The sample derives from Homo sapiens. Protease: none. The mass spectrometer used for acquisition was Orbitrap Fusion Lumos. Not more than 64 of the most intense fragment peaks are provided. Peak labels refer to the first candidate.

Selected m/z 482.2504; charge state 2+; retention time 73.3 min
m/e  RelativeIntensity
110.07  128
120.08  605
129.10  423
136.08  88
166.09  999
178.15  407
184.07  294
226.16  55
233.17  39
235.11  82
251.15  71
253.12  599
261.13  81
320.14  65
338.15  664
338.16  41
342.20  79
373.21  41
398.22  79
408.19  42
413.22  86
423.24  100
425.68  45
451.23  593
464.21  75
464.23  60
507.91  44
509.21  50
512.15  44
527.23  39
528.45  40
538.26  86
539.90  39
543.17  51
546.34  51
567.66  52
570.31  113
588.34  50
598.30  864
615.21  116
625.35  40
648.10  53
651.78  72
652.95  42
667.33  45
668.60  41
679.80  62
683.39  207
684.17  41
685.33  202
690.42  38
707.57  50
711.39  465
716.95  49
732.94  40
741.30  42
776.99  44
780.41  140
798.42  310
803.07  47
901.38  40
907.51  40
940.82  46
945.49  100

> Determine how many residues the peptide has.
It contains 8 residues.

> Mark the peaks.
{"110.07": "imm H", "120.08": "imm F", "166.09": "y1", "235.11": "y2-H2O", "251.15": "int. HI", "253.12": "y2", "320.14": "b3-H2O", "338.15": "b3", "373.21": "y6-H2O^2", "398.22": "int. HIF", "423.24": "a4", "451.23": "b4", "570.31": "a5", "598.30": "b5", "683.39": "a6", "711.39": "b6", "780.41": "b7-H2O", "798.42": "b7"}

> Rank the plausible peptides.
AEHIFLSF (99%)

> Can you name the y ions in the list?
y1 and y2.

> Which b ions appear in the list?
b3, b4, b5, b6 and b7.